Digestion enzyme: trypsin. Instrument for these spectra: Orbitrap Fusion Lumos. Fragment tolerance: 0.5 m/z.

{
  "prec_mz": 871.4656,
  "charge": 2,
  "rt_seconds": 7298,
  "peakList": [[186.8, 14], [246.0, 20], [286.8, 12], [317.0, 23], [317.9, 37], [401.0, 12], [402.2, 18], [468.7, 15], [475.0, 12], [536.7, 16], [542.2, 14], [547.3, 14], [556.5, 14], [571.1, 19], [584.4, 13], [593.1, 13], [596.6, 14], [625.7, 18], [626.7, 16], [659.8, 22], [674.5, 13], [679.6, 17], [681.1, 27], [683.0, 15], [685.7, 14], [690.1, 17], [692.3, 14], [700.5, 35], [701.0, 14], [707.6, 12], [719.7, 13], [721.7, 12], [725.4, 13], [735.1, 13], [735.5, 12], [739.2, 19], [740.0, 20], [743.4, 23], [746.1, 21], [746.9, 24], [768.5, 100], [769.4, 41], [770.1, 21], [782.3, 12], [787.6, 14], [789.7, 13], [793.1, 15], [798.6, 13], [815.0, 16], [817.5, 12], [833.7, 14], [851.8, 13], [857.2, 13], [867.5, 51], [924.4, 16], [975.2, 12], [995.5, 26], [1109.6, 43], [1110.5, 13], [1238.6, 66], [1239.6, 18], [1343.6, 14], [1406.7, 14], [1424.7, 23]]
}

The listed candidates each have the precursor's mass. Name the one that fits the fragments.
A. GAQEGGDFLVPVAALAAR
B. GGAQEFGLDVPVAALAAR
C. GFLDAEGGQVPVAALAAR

C, peptide GFLDAEGGQVPVAALAAR.

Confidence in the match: high, 99%
What each peak is: {"186.8": "b(2)-H2O", "246.0": "y(2)", "317.0": "y(3)", "317.9": "b(3)", "690.1": "b(7)", "768.5": "y(8)", "769.4": "y(8) M+1", "857.2": "b(9)-H2O", "867.5": "y(9)", "995.5": "y(10)", "1109.6": "y(12)", "1110.5": "y(12) M+1", "1238.6": "y(13)", "1239.6": "y(13) M+1", "1424.7": "y(15)"}